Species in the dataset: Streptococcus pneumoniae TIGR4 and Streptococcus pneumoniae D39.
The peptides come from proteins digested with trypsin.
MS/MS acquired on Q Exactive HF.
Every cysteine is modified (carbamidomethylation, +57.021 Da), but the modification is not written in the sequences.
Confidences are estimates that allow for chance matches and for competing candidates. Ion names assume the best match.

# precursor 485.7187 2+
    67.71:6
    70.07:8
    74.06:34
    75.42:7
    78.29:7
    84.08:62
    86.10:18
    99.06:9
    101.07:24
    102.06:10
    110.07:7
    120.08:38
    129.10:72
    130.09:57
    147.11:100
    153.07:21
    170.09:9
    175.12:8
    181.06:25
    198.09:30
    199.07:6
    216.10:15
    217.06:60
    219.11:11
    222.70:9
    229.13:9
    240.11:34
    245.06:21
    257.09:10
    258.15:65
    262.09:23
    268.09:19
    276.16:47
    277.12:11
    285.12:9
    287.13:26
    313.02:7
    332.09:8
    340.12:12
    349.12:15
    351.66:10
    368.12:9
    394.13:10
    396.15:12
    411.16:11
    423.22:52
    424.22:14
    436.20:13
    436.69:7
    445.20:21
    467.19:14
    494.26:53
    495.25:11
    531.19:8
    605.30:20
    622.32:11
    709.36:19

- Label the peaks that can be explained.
  - 101.07: immonium Q
- 102.06: immonium E
- 120.08: immonium F
- 129.10: y1-H2O
- 130.09: y1-NH3
- 147.11: y1
- 198.09: b2-CH4SO
- 216.10: int(SQ)
- 219.11: int(AF)
- 245.06: b2-NH3
- 258.15: y2-H2O
- 262.09: b2
- 276.16: y2
- 285.12: b3-CH4SO
- 287.13: int(SQA)
- 332.09: b3-NH3
- 349.12: b3
- 423.22: y3
- 494.26: y4
- 531.19: b5-NH3
- 605.30: y5-NH3
- 622.32: y5
- 709.36: y6

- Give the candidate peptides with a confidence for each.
  1) M[Oxidation]NSQAFEK: confident

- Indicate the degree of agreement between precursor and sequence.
  The theoretical value, m/z 485.7186, yields a relative error of +0.3 ppm.

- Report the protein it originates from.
  Arginine--tRNA ligase (argS, Q04I94, Streptococcus pneumoniae), residues 64 to 71.

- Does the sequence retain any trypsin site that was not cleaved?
  The peptide contains none.

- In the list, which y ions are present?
  y1, y2, y3, y4, y5 and y6.